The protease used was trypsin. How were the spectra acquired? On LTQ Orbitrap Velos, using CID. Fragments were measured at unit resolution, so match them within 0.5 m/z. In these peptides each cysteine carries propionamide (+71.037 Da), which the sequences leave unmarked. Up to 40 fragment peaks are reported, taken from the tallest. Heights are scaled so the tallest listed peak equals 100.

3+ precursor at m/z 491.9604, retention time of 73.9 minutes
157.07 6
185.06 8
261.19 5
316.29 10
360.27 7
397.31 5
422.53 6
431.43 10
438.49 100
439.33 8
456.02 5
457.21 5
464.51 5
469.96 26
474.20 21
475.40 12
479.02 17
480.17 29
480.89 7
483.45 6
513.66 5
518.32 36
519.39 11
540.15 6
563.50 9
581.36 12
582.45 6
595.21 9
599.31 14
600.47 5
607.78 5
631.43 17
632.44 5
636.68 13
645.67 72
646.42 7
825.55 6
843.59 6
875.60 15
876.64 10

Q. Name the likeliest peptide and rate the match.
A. AITITVPFLSAVGGK
Conf.: near certain

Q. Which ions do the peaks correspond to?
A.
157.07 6 a2
185.06 8 b2
261.19 5 y3
316.29 10 y7(2+)
360.27 7 y4
397.31 5 none
422.53 6 b8(2+)
431.43 10 y5
438.49 100 y9(2+)
439.33 8 none
456.02 5 none
457.21 5 none
464.51 5 none
469.96 26 b9-18(2+)
474.20 21 none
475.40 12 none
479.02 17 b9(2+) or y10-18(2+)
480.17 29 none
480.89 7 none
483.45 6 none
513.66 5 none
518.32 36 y6
519.39 11 y6 isotope
540.15 6 none
563.50 9 none
581.36 12 b6-18
582.45 6 b6-18 isotope
595.21 9 y12(2+)
599.31 14 b6
600.47 5 b6 isotope
607.78 5 none
631.43 17 y7
632.44 5 y7 isotope
636.68 13 none
645.67 72 y13(2+)
646.42 7 none
825.55 6 b8-18
843.59 6 b8
875.60 15 y9
876.64 10 y9 isotope

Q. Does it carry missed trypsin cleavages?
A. There are none.

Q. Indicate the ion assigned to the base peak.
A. m/z 438.49: y9(2+), the last 9 residues (PFLSAVGGK), charge 2+.